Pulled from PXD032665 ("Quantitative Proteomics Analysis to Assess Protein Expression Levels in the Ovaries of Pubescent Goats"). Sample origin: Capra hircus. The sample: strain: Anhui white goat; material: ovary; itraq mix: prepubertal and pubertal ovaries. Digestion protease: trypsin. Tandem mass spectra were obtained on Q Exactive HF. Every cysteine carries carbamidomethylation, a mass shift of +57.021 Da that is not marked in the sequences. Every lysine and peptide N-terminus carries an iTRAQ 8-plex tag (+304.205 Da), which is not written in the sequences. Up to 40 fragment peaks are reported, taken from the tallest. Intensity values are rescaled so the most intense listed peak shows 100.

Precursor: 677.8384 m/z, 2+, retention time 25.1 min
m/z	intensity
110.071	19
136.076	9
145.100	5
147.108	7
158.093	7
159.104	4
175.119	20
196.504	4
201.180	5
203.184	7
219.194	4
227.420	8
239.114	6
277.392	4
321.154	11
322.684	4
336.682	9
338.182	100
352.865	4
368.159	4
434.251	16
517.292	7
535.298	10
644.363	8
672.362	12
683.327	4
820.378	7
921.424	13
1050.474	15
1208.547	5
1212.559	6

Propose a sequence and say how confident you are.
ETHVMDYR (0.98)

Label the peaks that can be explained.
175.119 [y(1)], 338.182 [y(2)], 820.378 [y(6)], 921.424 [y(7)], 434.251 [b(1)], 535.298 [b(2)], 672.362 [b(3)], 158.093 [y(1)-NH3], 321.154 [y(2)-NH3], 517.292 [b(2)-H2O], 644.363 [a(3)], 239.114 [internal-TH], 110.071 [immonium H], 136.076 [immonium Y]

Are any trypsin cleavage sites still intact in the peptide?
No.

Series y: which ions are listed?
y1, y2, y6 and y7.

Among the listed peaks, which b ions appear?
b1, b2 and b3.